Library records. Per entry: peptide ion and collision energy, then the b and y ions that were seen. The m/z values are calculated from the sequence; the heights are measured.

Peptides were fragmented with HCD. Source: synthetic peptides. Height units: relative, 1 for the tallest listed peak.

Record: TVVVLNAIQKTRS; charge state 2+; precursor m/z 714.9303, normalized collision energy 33
106.050,0.010 y1
201.123,1.000 b2
262.151,0.040 y2
300.192,0.930 b3
363.199,0.130 y3
399.260,0.330 b4
402.240,0.040 y7^2
459.262,0.080 y8^2
491.294,0.100 y4
512.344,0.040 b5
515.804,0.270 y9^2
565.338,0.280 y10^2
614.872,0.450 y11^2
619.352,0.260 y5
662.409,0.050 b12^2
664.406,0.050 y12^2
697.424,0.080 b7
732.436,0.280 y6
803.473,0.360 y7
917.516,0.880 y8
1030.600,0.860 y9
1129.669,0.560 y10
1228.737,0.390 y11

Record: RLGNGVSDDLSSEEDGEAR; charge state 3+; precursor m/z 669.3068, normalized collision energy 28
175.119,0.070 y1
246.156,0.130 y2
299.177,0.040 b6^2
375.199,0.030 y3
400.206,0.030 b8^2
432.220,0.240 y4
441.257,0.020 b4
446.686,0.030 y8^2
457.720,0.130 b9^2
490.202,0.040 y9^2
498.278,0.120 b5
514.262,0.030 b10^2
547.247,0.290 y5
557.778,0.090 b11^2
597.347,0.330 b6
676.290,0.510 y6
684.379,0.090 b7
783.332,0.050 y15^2
799.406,0.110 b8
805.332,0.310 y7
892.364,0.550 y8
914.433,1.000 b9
979.396,0.680 y9
1027.517,0.290 b10
1092.480,0.040 y10
1114.549,0.140 b11
1201.581,0.040 b12
1330.623,0.030 b13
1409.566,0.040 y13

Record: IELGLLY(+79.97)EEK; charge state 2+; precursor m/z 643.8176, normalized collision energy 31
147.113,0.030 y1
243.134,1.000 b2
276.155,0.050 y2
356.218,0.060 b3
405.198,0.050 y3
413.239,0.090 b4
437.702,0.060 y6^2
466.212,0.010 y7^2
522.754,0.100 y8^2
526.324,0.040 b5
648.228,0.350 y4
761.312,0.500 y5
874.396,0.200 y6
931.417,0.860 y7
1044.501,0.910 y8
1173.544,0.120 y9

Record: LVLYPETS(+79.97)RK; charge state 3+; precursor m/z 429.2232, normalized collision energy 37
147.113,0.330 y1
213.160,1.000 b2
303.214,0.130 y2
326.244,0.070 b3
399.181,0.160 y6^2
797.355,0.150 y6

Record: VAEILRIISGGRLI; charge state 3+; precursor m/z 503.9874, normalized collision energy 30
132.102,0.040 y1
171.113,0.180 b2
300.155,0.050 b3
341.716,0.030 b6^2
492.819,0.040 y9^2
515.330,0.050 y5
549.361,0.190 y10^2
602.362,0.150 y6
605.903,0.300 y11^2
670.425,1.000 y12^2
682.425,0.030 b6
705.943,0.820 y13^2
715.446,0.030 y7
795.509,0.040 b7
828.530,0.020 y8

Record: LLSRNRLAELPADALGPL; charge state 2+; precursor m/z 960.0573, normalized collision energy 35
229.155,0.200 y2
286.176,0.080 y3
470.297,0.020 y5
527.312,0.080 b9^2
583.854,0.020 b10^2
584.352,0.020 b5
632.380,0.010 b11^2
667.899,0.020 b12^2
725.407,1.000 y14^2
740.453,0.010 b6
753.414,0.030 y8
760.931,0.080 b14^2
817.473,0.050 b15^2
845.984,0.070 b16^2
866.498,0.010 y9
894.510,0.020 b17^2
903.515,0.130 y17^2
1053.616,0.030 b9
1449.806,0.010 y14

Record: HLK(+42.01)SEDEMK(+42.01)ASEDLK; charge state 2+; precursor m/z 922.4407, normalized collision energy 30
147.113,0.210 y1
251.150,1.000 b2
260.197,0.500 y2
375.224,0.220 y3
421.256,0.250 b3
504.266,0.100 y4
508.288,0.070 b4
591.298,0.300 y5
591.777,0.150 b9^2
627.295,0.040 b10^2
637.330,0.070 b5
662.336,0.340 y6
752.357,0.170 b6
832.441,0.190 y7
853.911,0.070 y14^2
881.400,0.170 b7
963.482,0.110 y8
1012.440,0.210 b8
1092.524,0.180 y9
1182.546,0.350 b9
1207.551,0.130 y10
1253.583,0.290 b10
1336.594,0.100 y11
1340.615,0.030 b11
1423.626,0.480 y12
1469.658,0.040 b12
1584.685,0.310 b13
1593.731,0.690 y13
1697.769,0.040 b14
1706.815,0.130 y14

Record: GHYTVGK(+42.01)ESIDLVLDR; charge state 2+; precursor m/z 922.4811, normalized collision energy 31
175.119,0.260 y1
195.088,0.920 b2
290.146,0.050 y2
358.151,0.500 b3
403.230,0.100 y3
459.199,0.230 b4
502.298,0.060 y4
558.267,0.100 b5
615.289,0.050 b6
615.382,0.330 y5
730.409,0.120 y6
785.394,0.090 b7
843.493,0.060 y7
893.970,0.050 y15^2
914.437,0.060 b8
930.525,0.220 y8
1059.568,0.260 y9
1229.674,0.180 y10
1286.695,1.000 y11
1385.763,0.390 y12
1441.732,0.020 b13
1486.811,0.530 y13
1649.875,0.310 y14